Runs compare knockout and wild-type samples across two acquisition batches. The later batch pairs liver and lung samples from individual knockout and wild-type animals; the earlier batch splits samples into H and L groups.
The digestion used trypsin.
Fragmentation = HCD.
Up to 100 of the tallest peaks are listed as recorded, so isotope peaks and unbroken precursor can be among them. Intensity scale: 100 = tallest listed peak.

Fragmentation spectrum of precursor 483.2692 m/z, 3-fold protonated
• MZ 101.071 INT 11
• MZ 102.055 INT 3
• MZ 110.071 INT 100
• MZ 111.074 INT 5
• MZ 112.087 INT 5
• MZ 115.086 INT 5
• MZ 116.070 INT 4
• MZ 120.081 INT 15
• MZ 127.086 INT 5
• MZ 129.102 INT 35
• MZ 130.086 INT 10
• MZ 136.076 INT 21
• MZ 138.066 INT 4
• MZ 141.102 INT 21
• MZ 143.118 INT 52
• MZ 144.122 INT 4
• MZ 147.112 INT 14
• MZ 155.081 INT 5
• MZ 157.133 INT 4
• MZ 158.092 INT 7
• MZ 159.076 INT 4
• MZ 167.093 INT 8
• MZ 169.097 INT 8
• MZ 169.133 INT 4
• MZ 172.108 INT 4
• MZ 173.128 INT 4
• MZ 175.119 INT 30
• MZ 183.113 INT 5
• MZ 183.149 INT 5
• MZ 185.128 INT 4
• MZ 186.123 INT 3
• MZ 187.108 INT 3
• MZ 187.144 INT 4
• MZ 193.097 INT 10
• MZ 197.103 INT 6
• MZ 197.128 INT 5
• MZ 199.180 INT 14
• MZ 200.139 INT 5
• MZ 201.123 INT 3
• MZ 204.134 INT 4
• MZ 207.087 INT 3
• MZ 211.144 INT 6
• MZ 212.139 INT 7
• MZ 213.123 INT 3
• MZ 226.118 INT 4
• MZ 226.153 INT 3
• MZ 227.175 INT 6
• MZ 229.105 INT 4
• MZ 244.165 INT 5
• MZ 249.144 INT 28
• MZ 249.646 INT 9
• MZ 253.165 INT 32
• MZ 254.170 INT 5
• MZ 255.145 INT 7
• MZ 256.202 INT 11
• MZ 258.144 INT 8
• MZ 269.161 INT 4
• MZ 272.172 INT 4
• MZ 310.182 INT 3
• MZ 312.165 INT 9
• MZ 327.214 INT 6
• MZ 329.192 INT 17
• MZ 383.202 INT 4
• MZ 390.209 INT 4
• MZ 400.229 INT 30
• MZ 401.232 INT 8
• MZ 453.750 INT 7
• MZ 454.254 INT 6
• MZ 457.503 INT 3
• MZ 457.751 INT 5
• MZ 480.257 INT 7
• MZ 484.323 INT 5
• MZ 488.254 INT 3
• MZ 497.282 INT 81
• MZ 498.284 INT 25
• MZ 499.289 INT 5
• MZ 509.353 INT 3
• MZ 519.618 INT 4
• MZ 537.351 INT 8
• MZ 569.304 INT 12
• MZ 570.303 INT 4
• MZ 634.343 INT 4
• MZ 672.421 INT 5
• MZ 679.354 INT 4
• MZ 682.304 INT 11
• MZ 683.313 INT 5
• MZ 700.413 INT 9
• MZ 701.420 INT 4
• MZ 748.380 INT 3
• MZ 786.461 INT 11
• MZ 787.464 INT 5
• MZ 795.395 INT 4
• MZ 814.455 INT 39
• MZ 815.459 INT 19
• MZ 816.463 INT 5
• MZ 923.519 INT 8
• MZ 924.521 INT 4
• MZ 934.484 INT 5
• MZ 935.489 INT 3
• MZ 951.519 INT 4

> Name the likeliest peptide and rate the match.
(cam)-LRPLYNHPAGPR 0.85; anything else 0.15

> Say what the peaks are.
m/z 175.12: y1
m/z 272.17: y2
m/z 329.19: y3
m/z 400.23: y4
m/z 497.28: y5
m/z 249.14: y5^2+
m/z 634.34: y6
m/z 748.38: y7
m/z 327.21: b2
m/z 537.35: b4
m/z 700.41: b5
m/z 814.46: b6
m/z 951.52: b7
m/z 158.09: y1-NH3
m/z 255.15: y2-NH3
m/z 312.17: y3-NH3
m/z 383.20: y4-NH3
m/z 480.26: y5-NH3
m/z 934.48: b7-NH3
m/z 143.12: a1
m/z 509.35: a4
m/z 672.42: a5
m/z 786.46: a6
m/z 923.52: a7
m/z 127.09: GP-CO internal
m/z 141.10: PA-CO internal
m/z 155.08: GP internal
m/z 169.10: PA internal
m/z 183.15: PL-CO internal
m/z 211.14: PL internal
m/z 226.12: PAG internal
m/z 110.07: imm H
m/z 112.09: imm R-NH3
m/z 136.08: imm Y
m/z 111.07: imm H M+1
m/z 144.12: a1 M+1
m/z 249.65: y5^2+ M+1
m/z 401.23: y4 M+1
m/z 498.28: y5 M+1
m/z 499.29: y5 M+2
m/z 701.42: b5 M+1
m/z 787.46: a6 M+1
m/z 815.46: b6 M+1
m/z 816.46: b6 M+2
m/z 924.52: a7 M+1
m/z 935.49: b7-NH3 M+1

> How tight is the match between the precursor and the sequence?
Using the theoretical m/z of 483.2687, one obtains an error of +0.9 ppm.